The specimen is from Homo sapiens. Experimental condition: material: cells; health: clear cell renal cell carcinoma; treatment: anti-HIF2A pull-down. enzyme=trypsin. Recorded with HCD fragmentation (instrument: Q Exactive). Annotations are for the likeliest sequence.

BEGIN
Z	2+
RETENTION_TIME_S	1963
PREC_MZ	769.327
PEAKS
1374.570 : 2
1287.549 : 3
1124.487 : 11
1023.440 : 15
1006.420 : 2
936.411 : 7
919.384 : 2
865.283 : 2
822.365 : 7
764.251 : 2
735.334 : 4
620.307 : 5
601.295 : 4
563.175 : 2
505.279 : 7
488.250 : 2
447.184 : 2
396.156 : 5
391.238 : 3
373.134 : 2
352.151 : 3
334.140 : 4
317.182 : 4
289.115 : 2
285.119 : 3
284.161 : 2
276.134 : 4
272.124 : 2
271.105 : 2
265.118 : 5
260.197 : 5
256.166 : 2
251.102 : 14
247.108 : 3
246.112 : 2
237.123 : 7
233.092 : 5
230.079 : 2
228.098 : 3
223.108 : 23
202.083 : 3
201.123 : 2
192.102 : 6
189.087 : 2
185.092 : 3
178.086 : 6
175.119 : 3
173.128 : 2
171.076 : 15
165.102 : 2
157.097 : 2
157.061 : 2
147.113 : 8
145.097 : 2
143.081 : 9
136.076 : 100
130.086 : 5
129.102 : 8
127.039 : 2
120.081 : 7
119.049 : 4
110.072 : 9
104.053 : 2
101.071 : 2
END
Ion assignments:
147.113 y1 +K
260.197 y2 +L
391.238 y3 +M
505.279 y4 +N
620.307 y5 +D
735.334 y6 +D
822.365 y7 +S
936.411 y8 +N
1023.440 y9 +S
1124.487 y10 +T
1287.549 y11 +Y
251.102 b2 +YS
129.102 y1-H2O
130.086 y1-NH3
488.250 y4-NH3
919.384 y8-NH3
1006.420 y9-NH3
233.092 b2-H2O
396.156 b3-H2O
223.108 a2
171.076 int(TS-H2O)
189.087 int(TS)
202.083 int(SN)
230.079 int(DN)
237.123 int(YT-CO)
247.108 int(YT-H2O)
265.118 int(YT)
271.105 int(SNS-H2O)
289.115 int(SNS)
334.140 int(SYT-H2O)
352.151 int(SYT)
104.053 immonium M
136.076 immonium Y
Rank 1: YSYTSNSDDNMLK
Match probability: 0.99
Modifications: none; Chemical formula: C64H96N16O26S; Theoretical neutral mass: 1536.6402 Da; Share of listed intensity explained: 75%; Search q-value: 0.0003; Neutral mass: 1536.639 Da